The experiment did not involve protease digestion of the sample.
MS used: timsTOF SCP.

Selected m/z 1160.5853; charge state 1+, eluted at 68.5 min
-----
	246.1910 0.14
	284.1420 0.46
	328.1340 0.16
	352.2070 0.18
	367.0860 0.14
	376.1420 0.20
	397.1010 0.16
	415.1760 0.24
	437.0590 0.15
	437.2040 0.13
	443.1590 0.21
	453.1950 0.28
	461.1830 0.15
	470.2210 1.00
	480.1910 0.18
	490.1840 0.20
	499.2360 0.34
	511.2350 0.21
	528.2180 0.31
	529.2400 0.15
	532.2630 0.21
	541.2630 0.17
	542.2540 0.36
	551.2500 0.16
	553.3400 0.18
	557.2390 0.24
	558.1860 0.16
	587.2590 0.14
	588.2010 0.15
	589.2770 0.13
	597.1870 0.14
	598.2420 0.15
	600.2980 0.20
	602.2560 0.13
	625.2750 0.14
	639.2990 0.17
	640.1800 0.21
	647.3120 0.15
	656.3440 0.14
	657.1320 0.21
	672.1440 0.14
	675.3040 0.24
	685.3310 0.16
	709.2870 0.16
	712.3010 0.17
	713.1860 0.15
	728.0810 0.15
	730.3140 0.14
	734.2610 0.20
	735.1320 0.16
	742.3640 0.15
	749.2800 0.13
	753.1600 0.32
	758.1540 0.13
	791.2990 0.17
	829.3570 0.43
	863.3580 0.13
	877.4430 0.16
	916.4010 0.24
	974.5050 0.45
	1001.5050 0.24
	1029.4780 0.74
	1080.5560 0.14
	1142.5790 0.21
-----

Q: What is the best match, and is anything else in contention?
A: WPWASGGSSIL
How sure: 99%

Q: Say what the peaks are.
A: 284.1420 b2, 470.2210 b3, 499.2360 internal-PWASG, 541.2630 b4, 685.3310 b6, 829.3570 b8, 877.4430 y9, 916.4010 b9, 974.5050 y10, 1029.4780 b10, 1142.5790 precursor-H2O

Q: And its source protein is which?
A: Mannosyl-oligosaccharide 1,2-alpha-mannosidase IA (MAN1A1, P33908), residues 337 to 347.

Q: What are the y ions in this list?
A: y9 and y10.

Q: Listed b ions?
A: b2, b3, b4, b6, b8, b9 and b10.

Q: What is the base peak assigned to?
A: The peak at m/z 470.2210 is b3: the first 3 residues (WPW), charge 1+.